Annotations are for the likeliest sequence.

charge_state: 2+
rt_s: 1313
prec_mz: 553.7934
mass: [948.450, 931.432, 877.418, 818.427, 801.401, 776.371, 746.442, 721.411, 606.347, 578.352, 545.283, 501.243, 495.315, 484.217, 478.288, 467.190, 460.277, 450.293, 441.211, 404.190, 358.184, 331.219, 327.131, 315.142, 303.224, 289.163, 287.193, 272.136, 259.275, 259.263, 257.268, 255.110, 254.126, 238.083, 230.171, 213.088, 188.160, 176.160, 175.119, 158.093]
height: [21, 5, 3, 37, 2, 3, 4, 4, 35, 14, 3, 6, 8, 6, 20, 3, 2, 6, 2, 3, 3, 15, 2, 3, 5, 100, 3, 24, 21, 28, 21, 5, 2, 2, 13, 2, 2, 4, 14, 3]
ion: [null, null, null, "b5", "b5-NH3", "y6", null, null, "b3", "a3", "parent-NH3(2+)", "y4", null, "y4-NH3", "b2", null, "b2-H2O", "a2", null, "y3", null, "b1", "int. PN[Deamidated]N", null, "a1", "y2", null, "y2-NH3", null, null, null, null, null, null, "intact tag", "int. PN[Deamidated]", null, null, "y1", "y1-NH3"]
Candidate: [TMT6plex]-TFQPN[Deamidated]NR
Match confidence: firm
Chemical formula: C45[13C]4H76N13[15N]O15; Matched intensity: 69%; Stretches of unproven order: none

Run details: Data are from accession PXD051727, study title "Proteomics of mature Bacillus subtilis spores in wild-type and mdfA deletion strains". Material from Bacillus subtilis PY79 was analysed. Sample conditions: strain: PY79; material: mature spores; extract: high pH reversed-phase peptide fraction; fraction: 3. Protease: trypsin. Instrument of acquisition: Orbitrap Fusion.